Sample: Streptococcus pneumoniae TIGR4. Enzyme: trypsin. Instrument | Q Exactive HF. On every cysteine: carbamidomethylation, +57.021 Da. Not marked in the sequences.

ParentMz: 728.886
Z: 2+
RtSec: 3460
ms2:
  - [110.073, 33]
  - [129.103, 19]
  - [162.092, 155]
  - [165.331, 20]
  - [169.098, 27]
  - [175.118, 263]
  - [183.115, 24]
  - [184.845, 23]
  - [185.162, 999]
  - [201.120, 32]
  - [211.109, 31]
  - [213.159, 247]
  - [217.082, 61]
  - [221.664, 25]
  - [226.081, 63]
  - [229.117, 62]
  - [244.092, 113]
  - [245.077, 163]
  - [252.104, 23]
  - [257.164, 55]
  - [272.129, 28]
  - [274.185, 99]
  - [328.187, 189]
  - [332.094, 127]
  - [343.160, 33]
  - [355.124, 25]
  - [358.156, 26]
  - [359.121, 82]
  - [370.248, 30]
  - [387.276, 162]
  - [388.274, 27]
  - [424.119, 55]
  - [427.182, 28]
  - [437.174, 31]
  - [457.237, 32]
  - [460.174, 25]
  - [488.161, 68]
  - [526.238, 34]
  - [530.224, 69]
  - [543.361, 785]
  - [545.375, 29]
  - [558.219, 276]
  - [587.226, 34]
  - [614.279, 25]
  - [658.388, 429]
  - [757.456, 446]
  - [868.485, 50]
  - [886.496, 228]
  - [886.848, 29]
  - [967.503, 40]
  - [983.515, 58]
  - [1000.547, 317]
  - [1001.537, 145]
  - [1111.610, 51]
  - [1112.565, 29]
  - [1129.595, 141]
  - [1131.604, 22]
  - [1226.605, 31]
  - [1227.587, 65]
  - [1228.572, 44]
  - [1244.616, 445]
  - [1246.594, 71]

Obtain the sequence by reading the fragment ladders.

Neutral precursor mass: 1455.757 Da, from m/z 728.886 at charge 2+.

Beginning at water plus a proton (19.018), read the y ions from the C-terminus:
y1 175.118: +156.100 = R
y2 274.185: +99.067 = V
y3 387.276: +113.091 = L/I
y(n) 543.361: +156.085 = a gap that could be R, or G + V
y(n) 658.388: +115.027 = D
y(n) 757.456: +99.068 = V
y(n) 886.496: +129.040 = E
y(n) 1000.547: +114.051 = N
y(n) 1129.595: +129.048 = E
y(n) 1244.616: +115.021 = D
From the end of the y ladder to the whole peptide (MH+): 212.15 = a gap that could be L/I + V

The b ions, taken from the N-terminus, build up from a proton (1.007):
b2 213.159: +212.152 = a gap that could be L/I + V
b3 328.187: +115.028 = D
b4 457.237: +129.050 = E

Combined: [gap 212.152]DENEVD[gap 156.085]LVR. These steps give only the mass of each gap. Read L as L or I.

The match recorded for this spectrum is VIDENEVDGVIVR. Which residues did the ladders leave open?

VI accounts for the 212.152 gap (calc. 212.152).
GV accounts for the 156.085 gap (calc. 156.090).
Peptide mass: 1455.757 Da (calculated).

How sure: confident
Identified fragments: 175.118 y1, 274.185 y2, 387.276 y3, 543.361 y5, 658.388 y6, 757.456 y7, 886.496 y8, 1000.547 y9, 1129.595 y10, 1244.616 y11, 213.159 b2, 328.187 b3, 457.237 b4, 257.164 y2-NH3, 370.248 y3-NH3, 868.485 y8-H2O, 983.515 y9-NH3, 1112.565 y10-NH3, 1226.605 y11-H2O, 1227.587 y11-NH3, 185.162 a2, 217.082 DE-CO internal, 226.081 EN-H2O internal, 229.117 ID internal, 244.092 EN internal, 245.077 DE internal, 343.160 NEV internal, 359.121 DEN internal, 488.161 DENE internal